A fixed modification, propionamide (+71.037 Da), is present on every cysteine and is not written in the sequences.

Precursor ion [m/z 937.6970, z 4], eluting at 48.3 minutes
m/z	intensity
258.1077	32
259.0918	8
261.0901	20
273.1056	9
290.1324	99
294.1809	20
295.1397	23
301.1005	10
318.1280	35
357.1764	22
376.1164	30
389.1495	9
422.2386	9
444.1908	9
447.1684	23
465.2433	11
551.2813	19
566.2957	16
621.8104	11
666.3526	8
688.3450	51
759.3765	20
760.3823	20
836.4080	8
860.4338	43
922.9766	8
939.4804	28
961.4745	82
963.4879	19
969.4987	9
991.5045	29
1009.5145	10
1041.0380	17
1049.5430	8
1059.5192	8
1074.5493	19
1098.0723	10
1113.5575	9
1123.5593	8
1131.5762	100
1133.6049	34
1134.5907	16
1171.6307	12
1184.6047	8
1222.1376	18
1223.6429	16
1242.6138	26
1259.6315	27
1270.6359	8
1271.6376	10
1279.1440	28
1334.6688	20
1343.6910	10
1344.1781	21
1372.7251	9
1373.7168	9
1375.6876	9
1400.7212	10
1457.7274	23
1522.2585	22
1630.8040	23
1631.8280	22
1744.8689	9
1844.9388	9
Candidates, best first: {"WMEGAMEDLQDTFIVHTIEEIQGLTTAHEQFK": "firm"}
Modified residues: none | Elemental formula: C166H251N41O54S2 | Bonds covered: 18 of 31 | Neutral mass: 3746.759 Da
Fragment ions:
258.1077	32	int. EQ
259.0918	8	int. EE
261.0901	20	int. ME
273.1056	9	none
290.1324	99	a2
294.1809	20	y2
295.1397	23	none
301.1005	10	none
318.1280	35	b2
357.1764	22	int. DLQ
376.1164	30	int. MED
389.1495	9	int. MEGA
422.2386	9	y3
444.1908	9	none
447.1684	23	b3
465.2433	11	none
551.2813	19	y4
566.2957	16	y10 2+
621.8104	11	y11-NH3 2+
666.3526	8	none
688.3450	51	y5
759.3765	20	y6
760.3823	20	none
836.4080	8	none
860.4338	43	y7
922.9766	8	y16 2+
939.4804	28	none
961.4745	82	y8
963.4879	19	none
969.4987	9	none
991.5045	29	y17 2+
1009.5145	10	none
1041.0380	17	y18 2+
1049.5430	8	none
1059.5192	8	none
1074.5493	19	y9
1098.0723	10	none
1113.5575	9	y10-H2O
1123.5593	8	none
1131.5762	100	y10
1133.6049	34	none
1134.5907	16	none
1171.6307	12	none
1184.6047	8	none
1222.1376	18	none
1223.6429	16	none
1242.6138	26	y11-NH3
1259.6315	27	y11
1270.6359	8	y22-NH3 2+
1271.6376	10	none
1279.1440	28	y22 2+
1334.6688	20	y23-NH3 2+
1343.6910	10	none
1344.1781	21	none
1372.7251	9	y12
1373.7168	9	y12 13C
1375.6876	9	none
1400.7212	10	none
1457.7274	23	none
1522.2585	22	none
1630.8040	23	y14
1631.8280	22	none
1744.8689	9	none
1844.9388	9	y16

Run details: The specimen is from Homo sapiens. The protease here was trypsin. Instrument: Q Exactive; fragmentation: HCD.